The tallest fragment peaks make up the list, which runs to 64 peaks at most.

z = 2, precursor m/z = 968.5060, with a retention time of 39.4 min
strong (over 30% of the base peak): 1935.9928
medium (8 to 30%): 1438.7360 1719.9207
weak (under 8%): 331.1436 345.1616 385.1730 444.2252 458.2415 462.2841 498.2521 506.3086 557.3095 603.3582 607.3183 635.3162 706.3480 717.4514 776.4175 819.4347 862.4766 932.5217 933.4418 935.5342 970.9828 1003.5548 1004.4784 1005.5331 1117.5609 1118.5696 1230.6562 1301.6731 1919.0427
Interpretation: TDPAIHALLAPAQAEFDR (confidence 90%)
Elemental formula: C86H134N24O27
Calculated monoisotopic mass: 1934.9850 Da
Mass error: +6.4 ppm
Matched intensity: 88%
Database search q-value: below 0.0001
Protein match: AcrR-family transcriptional regulator (CCNA_03453, A0A0H3CD48)
Location: 120-137
Protein's organism: Caulobacter vibrioides
Marked peaks: y8 at 933.4418; y9 at 1004.4784; y10 at 1117.5609; y11 at 1230.6562; y12 at 1301.6731; y13 at 1438.7360; y14^2+ at 776.4175; y16 at 1719.9207; b4 at 385.1730; b5 at 498.2521; b6 at 635.3162; b7 at 706.3480; b8 at 819.4347; b9 at 932.5217; b10 at 1003.5548; y11-NH3^2+ at 607.3183; precursor at 1935.9928; int. PAIHAL at 603.3582; y10 M+1 at 1118.5696

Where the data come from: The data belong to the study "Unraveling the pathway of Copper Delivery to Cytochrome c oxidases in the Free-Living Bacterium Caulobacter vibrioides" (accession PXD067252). The origin of the sample is Caulobacter vibrioides NA1000. Washed cell pellets lysed by pressure disruption with 0.01% SDS; FASP with DTT/iodoacetamide and overnight trypsin digestion; nanoElute C18 25 cm nano-LC coupled to timsTOF Pro, DDA-PASEF, Mascot search. Experimental condition: strain: NA1000; material: whole cells. Peptides were generated by digestion with trypsin. Data acquired on timsTOF Pro.